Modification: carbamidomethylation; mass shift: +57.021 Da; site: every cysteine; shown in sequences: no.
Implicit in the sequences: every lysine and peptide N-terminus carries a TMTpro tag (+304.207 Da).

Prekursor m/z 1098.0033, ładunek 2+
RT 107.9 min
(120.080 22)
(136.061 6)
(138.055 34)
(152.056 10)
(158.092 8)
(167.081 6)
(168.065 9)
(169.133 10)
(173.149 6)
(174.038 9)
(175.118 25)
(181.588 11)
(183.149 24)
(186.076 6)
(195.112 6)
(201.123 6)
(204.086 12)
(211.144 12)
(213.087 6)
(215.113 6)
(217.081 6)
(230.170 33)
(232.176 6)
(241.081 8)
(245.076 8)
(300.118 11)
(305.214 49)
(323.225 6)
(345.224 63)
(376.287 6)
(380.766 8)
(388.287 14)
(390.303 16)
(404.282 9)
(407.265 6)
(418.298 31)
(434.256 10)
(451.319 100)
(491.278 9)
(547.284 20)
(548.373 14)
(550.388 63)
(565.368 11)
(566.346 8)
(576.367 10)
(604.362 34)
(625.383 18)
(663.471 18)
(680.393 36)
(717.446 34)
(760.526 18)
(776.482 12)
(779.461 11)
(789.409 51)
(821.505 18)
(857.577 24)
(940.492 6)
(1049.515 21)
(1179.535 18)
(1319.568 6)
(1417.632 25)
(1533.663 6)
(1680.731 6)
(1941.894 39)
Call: LFDVCGS[Phospho]QDLESDLGR
How sure: high, 99%
PTMs: phosphorylation on S7
Precursor mass error: -0.8 ppm
Intensity explained: 32%
Bonds covered: 8 of 15
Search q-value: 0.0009
Protein's organism: Mus musculus
Measured neutral mass: 2193.992 Da
Order taken from the database: C5-D9, L10-E11, S12-D13, L14-G15
Explained peaks: imm(F) 120.08, y1-NH3 158.09, y1 175.12, y2-NH3 215.11, intact tag 305.21, y3 345.22, a1 390.30, b1 418.30, y5 547.28, b2 565.37, b3 680.39, b4 779.46, y7 789.41, y13-H3PO4 1417.63

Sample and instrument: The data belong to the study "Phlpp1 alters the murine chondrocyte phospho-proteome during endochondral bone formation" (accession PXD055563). Derived from Mus musculus. The sample: material: chondrocytes; extract: phosphopeptide enriched (Fe-NTA); fraction: 07. Digestion of the proteins employed trypsin. Instrument used: Orbitrap Fusion Lumos.